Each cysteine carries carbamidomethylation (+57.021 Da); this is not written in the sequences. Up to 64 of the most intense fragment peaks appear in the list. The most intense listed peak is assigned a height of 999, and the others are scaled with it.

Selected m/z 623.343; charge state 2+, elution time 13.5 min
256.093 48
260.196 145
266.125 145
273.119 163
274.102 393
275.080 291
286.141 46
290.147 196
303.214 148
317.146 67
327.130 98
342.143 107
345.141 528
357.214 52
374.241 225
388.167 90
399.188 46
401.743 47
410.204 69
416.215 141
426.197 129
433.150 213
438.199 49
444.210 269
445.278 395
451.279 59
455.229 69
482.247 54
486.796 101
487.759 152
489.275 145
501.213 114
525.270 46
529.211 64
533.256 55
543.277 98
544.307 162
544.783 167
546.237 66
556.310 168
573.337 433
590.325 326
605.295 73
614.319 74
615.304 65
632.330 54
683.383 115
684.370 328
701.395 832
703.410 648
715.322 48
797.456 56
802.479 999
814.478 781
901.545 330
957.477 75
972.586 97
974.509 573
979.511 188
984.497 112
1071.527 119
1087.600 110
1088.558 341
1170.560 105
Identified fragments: {"303.214": "y_2", "489.275": "y_4", "590.325": "y_5", "703.410": "y_6", "802.479": "y_7", "401.743": "y_7(2+)", "901.545": "y_8", "451.279": "y_8(2+)", "972.586": "y_9", "486.796": "y_9(2+)", "544.307": "y_10(2+)", "274.102": "b_3", "345.141": "b_4", "444.210": "b_5", "543.277": "b_6", "256.093": "b_3-18", "327.130": "b_4-18", "426.197": "b_5-18", "525.270": "b_6-18", "317.146": "a_4", "416.215": "a_5", "286.141": "int(DAV)"}
Putative peptide: SADAVVLTGEKR
Match confidence: confident
Modifications: none
Molecular formula: C52H92N16O19
Theoretical neutral mass: 1244.6725 Da
Explained intensity: 39%
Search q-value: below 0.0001
From protein: Response regulator/adenylate cyclase (MXAN_7396, Q1CVS0)
Position in protein: 297-308
Protein's organism: Myxococcus xanthus
Measured neutral mass: 1244.671 Da
Further peaks fit a co-eluting peptide: SANCLQQANIK (2+), giving y_2 260.196, b_3 273.119, y_3 374.241, b_4 433.150, y_4 445.278, b_5 546.237, y_5 573.337, y_6 701.395, y_7 814.478, y_8 974.509, y_9 1088.558

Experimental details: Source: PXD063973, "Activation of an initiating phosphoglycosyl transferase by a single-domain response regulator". organism=Myxococcus xanthus DK 1622. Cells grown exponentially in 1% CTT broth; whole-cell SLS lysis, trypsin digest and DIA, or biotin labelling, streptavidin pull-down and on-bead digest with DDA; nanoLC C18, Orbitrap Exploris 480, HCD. Sample details: strain: DK1622 background; material: cells. Protein cleavage by trypsin. The instrument was Orbitrap Exploris 480, and the fragmentation method was HCD.